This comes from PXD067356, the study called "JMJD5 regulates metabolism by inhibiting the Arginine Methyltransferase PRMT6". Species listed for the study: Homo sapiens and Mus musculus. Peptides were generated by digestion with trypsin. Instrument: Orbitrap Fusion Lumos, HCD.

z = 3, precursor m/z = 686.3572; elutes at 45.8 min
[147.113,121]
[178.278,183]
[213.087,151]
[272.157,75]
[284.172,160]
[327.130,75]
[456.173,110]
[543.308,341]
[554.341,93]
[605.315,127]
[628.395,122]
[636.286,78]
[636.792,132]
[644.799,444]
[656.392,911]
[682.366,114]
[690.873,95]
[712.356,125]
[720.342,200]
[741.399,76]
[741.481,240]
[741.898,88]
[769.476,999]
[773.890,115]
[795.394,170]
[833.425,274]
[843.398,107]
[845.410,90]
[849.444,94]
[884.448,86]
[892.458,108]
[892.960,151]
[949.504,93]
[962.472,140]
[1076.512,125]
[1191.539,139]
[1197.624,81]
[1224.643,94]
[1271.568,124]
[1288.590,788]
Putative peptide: RLLC[Carbamidomethyl]LLPDNELDSLEEK 99%
Molecular formula: C88H149N23O31S; Calculated monoisotopic mass: 2056.0511 Da; Precursor error: -0.6 ppm; Share of listed intensity explained: 72%; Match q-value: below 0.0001; From protein: E3 ubiquitin-protein ligase listerin (LTN1, O94822); Protein positions: 234-250; Observed mass: 2056.050 Da
What each peak is: 147.113 [y1], 213.087 [PD internal], 272.157 [b4²⁺], 327.130 [PDN internal], 456.173 [PDNE internal], 543.308 [b4], 605.315 [y5], 628.395 [a5], 636.286 [y11-NH3²⁺], 644.799 [y11²⁺], 656.392 [b5], 720.342 [y6], 741.481 [a6], 769.476 [b6], 833.425 [y7], 962.472 [y8], 1076.512 [y9], 1191.539 [y10], 1224.643 [b10], 1271.568 [y11-NH3], 1288.590 [y11]